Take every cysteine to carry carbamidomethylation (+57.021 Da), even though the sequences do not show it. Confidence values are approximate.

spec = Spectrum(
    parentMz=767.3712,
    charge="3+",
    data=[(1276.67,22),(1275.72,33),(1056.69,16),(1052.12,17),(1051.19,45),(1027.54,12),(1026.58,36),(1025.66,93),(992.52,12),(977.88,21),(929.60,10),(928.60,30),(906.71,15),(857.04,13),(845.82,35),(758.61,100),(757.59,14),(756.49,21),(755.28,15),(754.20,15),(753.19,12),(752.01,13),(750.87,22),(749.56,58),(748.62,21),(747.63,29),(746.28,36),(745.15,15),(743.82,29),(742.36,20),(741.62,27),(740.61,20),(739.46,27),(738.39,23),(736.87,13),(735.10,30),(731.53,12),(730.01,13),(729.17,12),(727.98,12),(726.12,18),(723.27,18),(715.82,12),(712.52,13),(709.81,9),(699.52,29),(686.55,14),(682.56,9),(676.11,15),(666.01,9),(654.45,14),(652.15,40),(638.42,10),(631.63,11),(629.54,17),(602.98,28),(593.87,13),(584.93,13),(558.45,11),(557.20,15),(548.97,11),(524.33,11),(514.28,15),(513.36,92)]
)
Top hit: AKSGEDSSNDAAAAPPAEKADAVK
Estimated probability: 90%
Chemical formula: C94H154N28O39; Calculated mass: 2299.0928 Da; Precursor error: -0.4 ppm; Intensity explained: 30%; Source protein: HTH La-type RNA-binding domain-containing protein (CHLRE_10g441200v5, A0A2K3DAI3); Residues: 48-71; Species: Chlamydomonas reinhardtii; Neutral mass: 2299.092 Da
Fragment matches: y6 631.63, y9 928.60, y10 1025.66, y10++ 513.36, y18++ 857.04, y22++ 1051.19, b13++ 602.98, b14 1275.72, b14++ 638.42, b21++ 992.52, y9 13C 929.60, y10 13C 1026.58, b14 13C 1276.67

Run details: Sample organism: Chlamydomonas reinhardtii. Proteins were subjected to digestion with trypsin. MS2 resolution: low (0.5 m/z tolerance).